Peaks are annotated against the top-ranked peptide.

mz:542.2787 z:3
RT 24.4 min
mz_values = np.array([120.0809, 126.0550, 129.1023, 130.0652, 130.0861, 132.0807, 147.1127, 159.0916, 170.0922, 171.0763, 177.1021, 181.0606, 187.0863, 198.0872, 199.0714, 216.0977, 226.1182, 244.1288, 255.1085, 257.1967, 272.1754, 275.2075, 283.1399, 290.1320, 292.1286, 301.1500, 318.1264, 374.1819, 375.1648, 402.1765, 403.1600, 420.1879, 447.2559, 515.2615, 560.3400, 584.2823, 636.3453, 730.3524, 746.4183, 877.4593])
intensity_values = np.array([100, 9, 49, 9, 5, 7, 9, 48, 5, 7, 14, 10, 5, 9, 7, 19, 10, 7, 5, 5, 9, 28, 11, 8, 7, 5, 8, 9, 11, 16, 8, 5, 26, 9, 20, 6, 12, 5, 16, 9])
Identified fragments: F immonium at 120.0809, y1-18 at 129.1023, W immonium at 159.0916, y2 at 275.2075, y4 at 447.2559, y5 at 560.3400, b2 at 216.0977, b4-18 at 402.1765, y6 at 746.4183, y1 at 147.1127, b2-18 at 198.0872, b5-18 at 515.2615, y7 at 877.4593, internal-MW at 318.1264, internal-MW-28 at 290.1320, b4-17 at 403.1600, b2-17 at 199.0714, internal-DK at 244.1288, internal-SGF at 292.1286, b7-18 at 730.3524, y1-17 at 130.0861, y2-18 at 257.1967, internal-GDK at 301.1500, b3-18 at 255.1085, b4 at 420.1879
Ranked matches:
  QSGFLSQMWIGDKK (firm)
Elemental formula: C73H113N19O21S
Calculated mass: 1623.8079 Da
Precursor error: +3.9 ppm
Explained intensity: 76%
Backbone bonds with an ion: 8 of 13
Observed mass: 1623.814 Da

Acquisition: Peptides were produced with trypsin as the protease. The peptide ions were fragmented by HCD.